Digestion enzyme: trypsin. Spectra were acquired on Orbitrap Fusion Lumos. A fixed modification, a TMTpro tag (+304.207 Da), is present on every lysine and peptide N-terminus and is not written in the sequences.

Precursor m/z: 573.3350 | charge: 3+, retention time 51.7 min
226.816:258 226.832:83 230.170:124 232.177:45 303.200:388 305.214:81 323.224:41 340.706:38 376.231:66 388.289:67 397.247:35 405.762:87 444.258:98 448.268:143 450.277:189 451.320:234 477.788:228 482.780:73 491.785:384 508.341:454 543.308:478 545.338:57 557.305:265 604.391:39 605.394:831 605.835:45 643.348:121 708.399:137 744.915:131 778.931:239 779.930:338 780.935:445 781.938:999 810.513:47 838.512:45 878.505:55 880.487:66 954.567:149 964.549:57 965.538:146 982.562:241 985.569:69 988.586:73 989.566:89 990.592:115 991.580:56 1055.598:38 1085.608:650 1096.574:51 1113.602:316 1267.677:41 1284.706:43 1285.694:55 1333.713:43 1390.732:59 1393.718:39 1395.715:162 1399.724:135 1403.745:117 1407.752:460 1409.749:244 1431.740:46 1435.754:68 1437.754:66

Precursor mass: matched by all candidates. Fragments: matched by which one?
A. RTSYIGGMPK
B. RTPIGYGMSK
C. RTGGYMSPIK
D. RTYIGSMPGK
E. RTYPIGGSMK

Candidate D. Ion matches (b and y): 4 for A, 2 for B, 2 for C, 13 for D and 2 for E.

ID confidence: 99%
Ion assignments: y(3)^2+ (303.200), cleaved tag (305.214), b(5)^2+ (448.268), y(1) (451.320), b(6)-H2O^2+ (482.780), b(6)^2+ (491.785), y(2) (508.341), b(2)-NH3 (545.338), b(7)^2+ (557.305), y(3) (605.394), b(8)^2+ (605.835), b(3)-NH3 (708.399), a(4) (810.513), b(4) (838.512), b(5)-NH3 (878.505), y(6) (880.487), a(6) (954.567), b(6)-H2O (964.549), b(6)-NH3 (965.538), b(6) (982.562), a(7) (1085.608), b(7)-NH3 (1096.574), b(7) (1113.602), b(9) (1267.677)